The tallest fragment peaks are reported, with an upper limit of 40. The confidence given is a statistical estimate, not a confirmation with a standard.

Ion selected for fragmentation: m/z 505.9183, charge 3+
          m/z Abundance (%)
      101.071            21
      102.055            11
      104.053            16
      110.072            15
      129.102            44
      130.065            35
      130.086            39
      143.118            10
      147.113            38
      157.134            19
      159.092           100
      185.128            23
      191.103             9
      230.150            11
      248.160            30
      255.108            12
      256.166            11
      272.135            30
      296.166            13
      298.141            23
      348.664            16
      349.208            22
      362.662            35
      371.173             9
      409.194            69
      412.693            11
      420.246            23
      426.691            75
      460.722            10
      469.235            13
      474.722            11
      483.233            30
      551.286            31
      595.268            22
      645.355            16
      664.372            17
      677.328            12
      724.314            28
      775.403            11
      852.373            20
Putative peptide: DRHWEQLMATTK, 0.99
Molecular formula: C65H102N20O20S; Calculated monoisotopic mass: 1514.7300 Da; Error: +2.0 ppm; Matched intensity: 79%; Bond coverage: 10 of 11; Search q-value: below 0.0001; Observed mass: 1514.733 Da; Residues the ladder does not order: D1-R2
Peak identities:
y1 +K: 147.113
y2 +T: 248.160
y3 +T: 349.208
y4 +A: 420.246
y5 +M: 551.286
y6 +L: 664.372
b2 +DR: 272.135
b3 +H: 409.194
b4 +W: 595.268
b4++: 298.141
b5 +E: 724.314
b5++: 362.662
b6 +Q: 852.373
b6++: 426.691
b7++ +L: 483.233
y1-H2O: 129.102
y1-NH3: 130.086
y2-H2O: 230.150
y7-NH3: 775.403
b2-NH3: 255.108
b7-NH3++: 474.722
immonium Q: 101.071
immonium E: 102.055
immonium M: 104.053
immonium H: 110.072
immonium W: 159.092

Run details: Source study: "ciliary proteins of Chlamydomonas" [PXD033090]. Sample source (organism): Chlamydomonas reinhardtii. The sample: strain: 21gr (CC-1690, mt+); genotype: wild type; material: cilia. Peptides were generated by digestion with trypsin. Acquisition: HCD on Q Exactive HF.